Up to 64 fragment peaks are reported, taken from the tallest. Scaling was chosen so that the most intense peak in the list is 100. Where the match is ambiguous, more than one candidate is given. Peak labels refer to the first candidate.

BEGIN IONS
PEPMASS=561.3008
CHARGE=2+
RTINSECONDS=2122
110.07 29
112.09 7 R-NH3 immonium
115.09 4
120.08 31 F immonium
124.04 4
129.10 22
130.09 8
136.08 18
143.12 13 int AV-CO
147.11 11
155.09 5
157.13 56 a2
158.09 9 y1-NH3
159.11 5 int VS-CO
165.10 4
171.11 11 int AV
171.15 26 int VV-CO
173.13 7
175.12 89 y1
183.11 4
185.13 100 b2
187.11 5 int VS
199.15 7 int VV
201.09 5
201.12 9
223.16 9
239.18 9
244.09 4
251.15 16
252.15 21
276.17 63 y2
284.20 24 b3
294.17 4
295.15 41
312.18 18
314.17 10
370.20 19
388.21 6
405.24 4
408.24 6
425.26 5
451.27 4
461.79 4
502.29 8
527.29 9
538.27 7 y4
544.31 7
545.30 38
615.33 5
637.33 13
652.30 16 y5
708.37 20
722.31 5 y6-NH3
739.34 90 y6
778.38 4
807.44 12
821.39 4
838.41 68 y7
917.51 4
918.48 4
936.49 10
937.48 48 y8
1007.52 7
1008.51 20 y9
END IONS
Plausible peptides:
  LAVVSNFDTR | 99%
Elemental formula: C49H80N14O16 | Theoretical neutral mass: 1120.5877 Da | Intensity explained: 60% | Precursor neutral mass: 1120.587 Da | Stretches of unproven order: F7-D8

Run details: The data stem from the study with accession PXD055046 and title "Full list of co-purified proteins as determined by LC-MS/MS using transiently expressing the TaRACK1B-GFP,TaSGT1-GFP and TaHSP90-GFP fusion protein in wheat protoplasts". Derived from Triticum aestivum. The sample: material: protoplasts; genotype: transient expression of TaSGT1-GFP; treatment: bait TaSGT1-GFP; time: 16 h after transfection; extract: immunoprecipitation eluate. Peptides were produced with trypsin as the protease. Acquired with HCD fragmentation.